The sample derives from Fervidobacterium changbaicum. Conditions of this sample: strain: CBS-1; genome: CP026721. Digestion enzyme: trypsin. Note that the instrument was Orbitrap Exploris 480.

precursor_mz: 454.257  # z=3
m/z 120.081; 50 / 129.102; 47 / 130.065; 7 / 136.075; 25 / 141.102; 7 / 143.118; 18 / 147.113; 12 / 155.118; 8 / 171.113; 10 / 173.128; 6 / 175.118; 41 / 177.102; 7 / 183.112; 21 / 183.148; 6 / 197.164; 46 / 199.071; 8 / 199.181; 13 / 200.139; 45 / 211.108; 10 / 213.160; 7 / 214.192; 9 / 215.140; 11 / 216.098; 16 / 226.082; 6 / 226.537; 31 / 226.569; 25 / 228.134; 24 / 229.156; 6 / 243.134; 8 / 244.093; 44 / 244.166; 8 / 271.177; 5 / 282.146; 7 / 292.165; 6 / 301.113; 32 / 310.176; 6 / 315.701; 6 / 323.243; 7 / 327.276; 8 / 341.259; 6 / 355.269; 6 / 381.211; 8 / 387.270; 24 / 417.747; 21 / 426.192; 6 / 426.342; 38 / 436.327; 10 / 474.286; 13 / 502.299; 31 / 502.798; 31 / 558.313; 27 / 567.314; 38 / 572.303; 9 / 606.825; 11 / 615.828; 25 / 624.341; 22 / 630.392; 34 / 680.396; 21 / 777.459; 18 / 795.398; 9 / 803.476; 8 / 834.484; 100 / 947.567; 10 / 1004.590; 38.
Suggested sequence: INEGIGFKDVIR
Match probability: 99%
Other candidates: nothing close
Modifications: none | Elemental formula: C61H101N17O18 | Share of listed intensity explained: 61% | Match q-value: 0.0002 | Source protein: Alkaline phosphatase family protein (CBS1_02370, A0ABX5QQL0) | Location: 68-79
Matched peaks: 120.081 imm F, 143.118 int. GI-CO, 171.113 int. GI, 175.118 y1, 200.139 a2, 211.108 b2-NH3, 213.160 int. VI, 216.098 int. NE-CO, 226.082 int. NE-H2O, 228.134 b2, 244.093 int. NE, 271.177 y2-NH3, 301.113 int. NEG, 315.701 y5^2+, 387.270 y3, 417.747 y7^2+, 474.286 y8^2+, 502.299 y4, 502.798 y9^2+, 558.313 y10-H2O^2+, 567.314 y10^2+, 615.828 y11-NH3^2+, 624.341 y11^2+, 630.392 y5, 777.459 y6, 834.484 y7, 947.567 y8, 1004.590 y9